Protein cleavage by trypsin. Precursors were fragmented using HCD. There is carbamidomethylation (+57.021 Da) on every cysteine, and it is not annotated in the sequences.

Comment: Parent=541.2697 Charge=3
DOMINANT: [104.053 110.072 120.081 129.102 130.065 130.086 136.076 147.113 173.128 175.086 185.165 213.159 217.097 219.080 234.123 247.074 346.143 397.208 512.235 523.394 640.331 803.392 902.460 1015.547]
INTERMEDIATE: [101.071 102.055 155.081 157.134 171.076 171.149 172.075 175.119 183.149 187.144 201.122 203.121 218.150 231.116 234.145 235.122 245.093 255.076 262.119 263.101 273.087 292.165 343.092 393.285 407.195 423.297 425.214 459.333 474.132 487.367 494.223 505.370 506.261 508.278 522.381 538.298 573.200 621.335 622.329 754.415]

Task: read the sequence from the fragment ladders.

The precursor m/z of 541.2697 at charge 3+ translates to a neutral mass of 1620.787 Da.

y ions read from the C-terminal end; the starting point is water plus a proton (19.018):
y1 147.113: +128.095 = K
y2 234.145: +87.032 = S
y3 397.208: +163.063 = Y
y4 512.235: +115.027 = D
y5 640.331: +128.096 = K
y6 803.392: +163.061 = Y
y7 902.460: +99.068 = V
y8 1015.547: +113.087 = L/I
The whole peptide (MH+) lies 606.25 above the last y ion, matching a gap of unknown composition

Reading, N- to C-terminus: {606.25}LVYKDYSK (unresolved stretches are given as masses). Mass does not tell L from I, so L stands for either.

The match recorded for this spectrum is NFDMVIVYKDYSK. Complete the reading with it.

- NFDMV: calculated 606.247, observed 606.25
Total: 1620.786 Da calculated, 1620.787 Da from the precursor.

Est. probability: 0.99
Assignments:
imm(F): 120.08
y1-18: 129.10
a2: 234.12
imm(Y): 136.08
y6: 803.39
internal DM: 247.07
y7: 902.46
internal DM-28: 219.08
internal VI-28: 185.17
y1: 147.11
y4: 512.24
internal DMV: 346.14
y1-17: 130.09
y3: 397.21
imm(M): 104.05
y5: 640.33
y8: 1015.55
internal VI: 213.16
internal MV-28: 203.12
internal MV: 231.12
internal YKD: 407.20
y2: 234.15
internal YK: 292.17
y8^2: 508.28
b2-17: 245.09
internal FD: 263.10
b2: 262.12
internal VYKD: 506.26
y4-18: 494.22